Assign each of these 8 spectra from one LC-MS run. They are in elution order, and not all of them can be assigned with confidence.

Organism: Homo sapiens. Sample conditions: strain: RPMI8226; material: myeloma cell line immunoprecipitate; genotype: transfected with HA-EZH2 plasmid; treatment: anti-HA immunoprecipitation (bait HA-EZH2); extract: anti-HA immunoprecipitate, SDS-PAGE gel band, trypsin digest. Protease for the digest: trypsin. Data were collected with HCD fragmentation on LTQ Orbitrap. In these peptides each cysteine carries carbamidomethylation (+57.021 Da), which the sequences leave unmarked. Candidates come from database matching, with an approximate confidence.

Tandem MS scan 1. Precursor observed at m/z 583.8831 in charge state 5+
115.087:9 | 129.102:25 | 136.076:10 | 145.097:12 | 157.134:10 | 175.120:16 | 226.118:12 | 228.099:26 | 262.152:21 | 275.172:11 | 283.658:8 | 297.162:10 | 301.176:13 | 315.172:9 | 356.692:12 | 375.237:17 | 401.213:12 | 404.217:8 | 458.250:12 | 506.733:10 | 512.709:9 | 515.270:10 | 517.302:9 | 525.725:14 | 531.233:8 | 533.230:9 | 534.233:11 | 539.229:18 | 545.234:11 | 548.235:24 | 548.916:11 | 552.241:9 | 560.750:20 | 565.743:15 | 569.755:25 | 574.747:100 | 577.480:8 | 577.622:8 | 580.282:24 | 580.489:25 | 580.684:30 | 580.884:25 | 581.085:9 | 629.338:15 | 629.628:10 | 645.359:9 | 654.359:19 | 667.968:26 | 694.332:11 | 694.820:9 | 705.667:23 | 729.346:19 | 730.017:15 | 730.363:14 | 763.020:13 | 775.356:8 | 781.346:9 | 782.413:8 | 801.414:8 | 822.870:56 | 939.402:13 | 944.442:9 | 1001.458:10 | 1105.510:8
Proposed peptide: RKNTETALDNKPCGPQCYQHLEGAK 0.99
Calculated mass: 2914.3814 Da
Backbone bonds with an ion: 13 of 24
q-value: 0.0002
Organism: Homo sapiens
Precursor neutral mass: 2914.379 Da
Peak assignments: 275.17: y3 | 404.22: y4 | 517.30: y5 | 654.36: y6 | 782.41: y7 | 1105.51: y9 | 694.33: y12^2 | 822.87: y14^2 | 548.92: y14^3 | 629.63: y16^3 | 1001.46: y17^2 | 667.97: y17^3 | 705.67: y18^3 | 729.35: y19^3 | 763.02: y20^3 | 629.34: b5 | 315.17: b5^2 | 801.41: b7 | 401.21: b7^2 | 515.27: b9^2 | 129.10: y1-H2O | 356.69: b6-H2O^2 | 580.28: precursor-H2O^5 | 580.49: precursor-NH3^5 | 136.08: Imm-Y

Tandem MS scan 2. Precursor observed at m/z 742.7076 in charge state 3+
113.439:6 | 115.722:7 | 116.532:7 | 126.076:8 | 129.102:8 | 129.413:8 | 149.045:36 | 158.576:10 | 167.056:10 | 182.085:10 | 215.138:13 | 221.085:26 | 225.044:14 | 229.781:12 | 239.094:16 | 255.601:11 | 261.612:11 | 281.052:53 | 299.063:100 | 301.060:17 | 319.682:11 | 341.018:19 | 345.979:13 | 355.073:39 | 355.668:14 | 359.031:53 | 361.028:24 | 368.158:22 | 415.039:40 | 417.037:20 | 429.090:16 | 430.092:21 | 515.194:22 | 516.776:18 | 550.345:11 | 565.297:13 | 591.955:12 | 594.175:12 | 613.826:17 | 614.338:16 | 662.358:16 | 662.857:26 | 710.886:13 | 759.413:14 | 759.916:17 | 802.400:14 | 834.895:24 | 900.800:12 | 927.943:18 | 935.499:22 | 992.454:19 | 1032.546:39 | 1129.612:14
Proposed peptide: [-17.0265]-QQQM[+15.9949]PPPPPPPPPPPPAGGTGGK 0.90
Calculated mass: 2225.0939 Da
Backbone bonds with an ion: 9 of 22
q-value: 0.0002
Organism: Homo sapiens
Precursor neutral mass: 2225.101 Da
Peak assignments: 935.50: y11 | 1032.55: y12 | 516.78: y12^2 | 1129.61: y13 | 565.30: y13^2 | 613.83: y14^2 | 662.36: y15^2 | 710.89: y16^2 | 759.41: y17^2 | 368.16: b3 | 515.19: b4 | 129.10: y1-H2O | 662.86: y15^2 13C | 759.92: y17^2 13C

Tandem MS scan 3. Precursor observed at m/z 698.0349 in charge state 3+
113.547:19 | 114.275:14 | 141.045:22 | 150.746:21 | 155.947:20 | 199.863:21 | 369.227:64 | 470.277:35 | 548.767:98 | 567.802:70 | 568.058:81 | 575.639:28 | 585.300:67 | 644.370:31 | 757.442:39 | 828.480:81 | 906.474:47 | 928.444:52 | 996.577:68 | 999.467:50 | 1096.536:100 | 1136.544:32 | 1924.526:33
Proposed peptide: VKESSIIAPAPAEDVDTPPR 0.90
Calculated mass: 2091.0848 Da
Backbone bonds with an ion: 9 of 19
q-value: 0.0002
Organism: Homo sapiens
Precursor neutral mass: 2091.083 Da
Peak assignments: 369.23: y3 | 470.28: y4 | 585.30: y5 | 928.44: y8 | 999.47: y9 | 1096.54: y10 | 548.77: y10^2 | 644.37: b6 | 757.44: b7 | 828.48: b8 | 996.58: b10

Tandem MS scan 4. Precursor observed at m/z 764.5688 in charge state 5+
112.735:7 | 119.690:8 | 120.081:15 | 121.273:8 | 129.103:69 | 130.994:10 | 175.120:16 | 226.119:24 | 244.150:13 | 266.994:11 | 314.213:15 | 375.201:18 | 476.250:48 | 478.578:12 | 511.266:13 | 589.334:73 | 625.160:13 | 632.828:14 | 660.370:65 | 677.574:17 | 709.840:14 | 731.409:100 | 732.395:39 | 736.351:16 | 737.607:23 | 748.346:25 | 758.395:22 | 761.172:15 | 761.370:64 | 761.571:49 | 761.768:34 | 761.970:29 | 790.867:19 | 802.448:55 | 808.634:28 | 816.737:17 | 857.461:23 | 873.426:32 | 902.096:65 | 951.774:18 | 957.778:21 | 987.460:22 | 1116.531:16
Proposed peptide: KNTETALDNKPCGPQCYQHLEGAKEFAAALTAER 0.90
Calculated mass: 3817.8152 Da
Backbone bonds with an ion: 11 of 33
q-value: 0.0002
Organism: Homo sapiens
Precursor neutral mass: 3817.808 Da
Peak assignments: 175.12: y1 | 375.20: y3 | 476.25: y4 | 589.33: y5 | 660.37: y6 | 731.41: y7 | 802.45: y8 | 857.46: y16^2 | 902.10: y24^3 | 873.43: b8 | 748.35: b19^3 | 226.12: b2-NH3 | 761.17: precursor-NH3^5 | 120.08: Imm-F | 761.37: precursor-NH3^5 13C | 761.57: precursor-NH3^5 13C2 | 761.77: precursor-NH3^5 13C3

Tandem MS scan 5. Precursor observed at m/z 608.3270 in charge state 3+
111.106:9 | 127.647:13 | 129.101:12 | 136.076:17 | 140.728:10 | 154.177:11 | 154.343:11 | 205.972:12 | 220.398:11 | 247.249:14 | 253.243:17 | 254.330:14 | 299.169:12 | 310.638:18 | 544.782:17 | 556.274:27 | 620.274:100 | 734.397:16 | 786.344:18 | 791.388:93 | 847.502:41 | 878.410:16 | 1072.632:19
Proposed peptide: KLYESLLVGSLPDM[+15.9949]NK 0.90
Calculated mass: 1821.9546 Da
Backbone bonds with an ion: 4 of 15
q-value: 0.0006
Organism: Homo sapiens
Precursor neutral mass: 1821.959 Da
Peak assignments: 620.27: y5 | 310.64: y5^2 | 791.39: y14^2 | 734.40: b6 | 847.50: b7 | 129.10: y1-H2O | 556.27: y5-CH4SO | 136.08: Imm-Y

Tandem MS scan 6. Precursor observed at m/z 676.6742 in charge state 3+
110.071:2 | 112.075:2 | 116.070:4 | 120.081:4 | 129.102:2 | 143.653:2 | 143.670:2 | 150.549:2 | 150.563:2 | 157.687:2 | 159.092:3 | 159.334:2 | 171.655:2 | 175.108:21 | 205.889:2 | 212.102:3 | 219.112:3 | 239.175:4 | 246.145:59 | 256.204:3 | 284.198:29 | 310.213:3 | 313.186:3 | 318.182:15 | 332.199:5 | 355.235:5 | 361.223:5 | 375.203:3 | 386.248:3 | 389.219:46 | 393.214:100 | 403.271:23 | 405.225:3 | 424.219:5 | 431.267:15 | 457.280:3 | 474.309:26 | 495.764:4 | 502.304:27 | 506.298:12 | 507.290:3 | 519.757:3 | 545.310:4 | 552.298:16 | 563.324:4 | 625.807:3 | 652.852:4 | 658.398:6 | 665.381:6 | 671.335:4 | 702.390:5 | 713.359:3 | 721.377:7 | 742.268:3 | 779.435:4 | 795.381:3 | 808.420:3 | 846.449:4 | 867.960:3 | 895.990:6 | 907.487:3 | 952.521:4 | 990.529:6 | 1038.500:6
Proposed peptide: [-17.0265]-QLAQYHAKDPNNLFMVR 0.90
Calculated mass: 2027.0047 Da
Backbone bonds with an ion: 9 of 16
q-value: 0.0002
Organism: Homo sapiens
Precursor neutral mass: 2027.001 Da
Peak assignments: 405.23: y3 | 552.30: y4 | 665.38: y5 | 779.44: y6 | 990.53: y8 | 495.76: y8^2 | 652.85: y11^2 | 721.38: y12^2 | 424.22: b4 | 795.38: b7 | 1038.50: b9 | 519.76: b9^2 | 110.07: Imm-H | 120.08: Imm-F

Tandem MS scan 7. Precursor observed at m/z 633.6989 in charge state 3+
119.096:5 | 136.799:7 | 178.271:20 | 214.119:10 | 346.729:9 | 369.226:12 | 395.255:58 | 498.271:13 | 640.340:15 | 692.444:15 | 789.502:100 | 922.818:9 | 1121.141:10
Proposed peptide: AAAAAAAAAASGAAIPPLIPPR 0.90
Calculated mass: 1898.0738 Da
Backbone bonds with an ion: 6 of 21
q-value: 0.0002
Organism: Homo sapiens
Precursor neutral mass: 1898.075 Da
Peak assignments: 369.23: y3 | 692.44: y6 | 346.73: y6^2 | 789.50: y7 | 395.26: y7^2 | 214.12: b3 | 498.27: b7 | 640.34: b9

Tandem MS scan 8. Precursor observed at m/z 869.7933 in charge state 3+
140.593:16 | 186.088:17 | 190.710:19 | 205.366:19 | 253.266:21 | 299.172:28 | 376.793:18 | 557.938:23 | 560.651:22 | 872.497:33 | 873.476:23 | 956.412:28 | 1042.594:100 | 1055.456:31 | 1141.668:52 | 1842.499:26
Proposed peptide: GTTEEM[+15.9949]KYVLGQLVGLNSPNSILK 0.60
Precursor neutral mass: 2606.358 Da
Peak assignments: 872.50: y8 | 1042.59: y10 | 1141.67: y11 | 956.41: b8 | 1055.46: b9 | 186.09: int. GQ | 299.17: int. LGQ